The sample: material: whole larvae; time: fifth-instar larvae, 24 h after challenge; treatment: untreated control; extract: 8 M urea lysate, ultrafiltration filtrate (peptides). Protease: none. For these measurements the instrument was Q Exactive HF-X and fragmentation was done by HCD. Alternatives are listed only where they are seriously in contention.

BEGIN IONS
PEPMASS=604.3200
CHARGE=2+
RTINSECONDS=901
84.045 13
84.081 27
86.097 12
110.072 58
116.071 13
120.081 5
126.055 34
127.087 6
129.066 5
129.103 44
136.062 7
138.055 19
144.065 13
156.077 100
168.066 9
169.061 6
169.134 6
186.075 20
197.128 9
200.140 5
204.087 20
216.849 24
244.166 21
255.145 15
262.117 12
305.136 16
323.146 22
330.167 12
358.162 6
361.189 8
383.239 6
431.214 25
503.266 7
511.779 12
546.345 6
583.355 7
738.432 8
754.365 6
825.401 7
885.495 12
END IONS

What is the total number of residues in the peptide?
Residues: 11.

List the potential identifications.
* GQHFGNLAKVH 99%

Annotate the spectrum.
* 156.077 = y1
* 255.145 = y2
* 383.239 = y3
* 738.432 = y7
* 885.495 = y8
* 511.779 = y9(2+)
* 323.146 = b3
* 754.365 = b7
* 825.401 = b8
* 503.266 = y9-NH3(2+)
* 169.061 = b2-NH3
* 305.136 = b3-H2O
* 200.140 = int AK
* 84.045 = imm Q-NH3
* 84.081 = imm K-NH3
* 86.097 = imm L/I
* 110.072 = imm H
* 120.081 = imm F